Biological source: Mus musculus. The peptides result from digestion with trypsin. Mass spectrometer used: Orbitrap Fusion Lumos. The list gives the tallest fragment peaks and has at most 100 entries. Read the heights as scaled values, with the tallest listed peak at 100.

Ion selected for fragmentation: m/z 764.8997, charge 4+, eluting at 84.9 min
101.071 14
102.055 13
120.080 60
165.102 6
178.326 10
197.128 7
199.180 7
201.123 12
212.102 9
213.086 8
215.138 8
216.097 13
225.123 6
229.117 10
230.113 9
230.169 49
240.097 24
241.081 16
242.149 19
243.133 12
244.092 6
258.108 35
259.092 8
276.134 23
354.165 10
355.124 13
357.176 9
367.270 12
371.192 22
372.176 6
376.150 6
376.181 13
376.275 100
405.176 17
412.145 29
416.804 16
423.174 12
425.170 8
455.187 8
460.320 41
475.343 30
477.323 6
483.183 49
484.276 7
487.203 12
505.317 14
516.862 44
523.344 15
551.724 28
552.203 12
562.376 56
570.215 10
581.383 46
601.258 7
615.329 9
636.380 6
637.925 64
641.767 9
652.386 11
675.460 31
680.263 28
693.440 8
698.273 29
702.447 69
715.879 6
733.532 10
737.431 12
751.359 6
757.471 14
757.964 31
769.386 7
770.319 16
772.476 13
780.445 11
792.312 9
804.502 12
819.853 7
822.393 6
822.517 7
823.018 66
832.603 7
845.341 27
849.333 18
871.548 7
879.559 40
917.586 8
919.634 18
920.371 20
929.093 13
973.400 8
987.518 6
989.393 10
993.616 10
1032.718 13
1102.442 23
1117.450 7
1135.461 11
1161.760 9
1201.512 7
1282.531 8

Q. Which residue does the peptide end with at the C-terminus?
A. Lysine [K].

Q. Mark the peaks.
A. Q immonium = 101.071; E immonium = 102.055; F immonium = 120.080; internal LS = 201.123; internal EL-CO = 215.138; internal SQ = 216.097; internal EL-H2O = 225.123; internal EV = 229.117; internal QE-CO = 230.113; cleaved tag = 230.169; b2-H3PO4 = 240.097; internal LQ = 242.149; internal EL = 243.133; internal QD = 244.092; internal QE = 258.108; internal QF = 276.134; internal ELE-H2O = 354.165; b3-H3PO4 = 355.124; internal QEV = 357.176; y2 2+ = 367.270; internal LQE = 371.192; internal ELE = 372.176; y1 = 376.275; internal FQE = 405.176; b4-H3PO4 = 412.145; y3 2+ = 416.804; y4 2+ = 460.320; b5-H3PO4 = 483.183; internal ILQE = 484.276; y5 2+ = 516.862; b6-H3PO4 = 570.215; y6 2+ = 581.383; y7 2+ = 637.925; y8-H2O 2+ = 693.440; b7-H3PO4 = 698.273; y8 2+ = 702.447; y2 = 733.532; y9-H2O 2+ = 757.471; y9-NH3 2+ = 757.964; y10 2+ = 823.018; y3 = 832.603; b8-H3PO4 = 845.341; y11 2+ = 879.559; y4 = 919.634; y12 2+ = 929.093; b9-H3PO4 = 973.400; y13 2+ = 993.616; y5 = 1032.718; b10-H3PO4 = 1102.442; y6 = 1161.760; b11-H3PO4 = 1201.512

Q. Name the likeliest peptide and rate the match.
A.
  [+42.0106]-S[+79.9663]QDGASQFQEVILQELELSVK[+229.1629]K[+229.1629] (probable, 90%)

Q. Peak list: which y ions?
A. y1, y2, y3, y4, y5, y6, y7, y8, y10, y11, y12 and y13.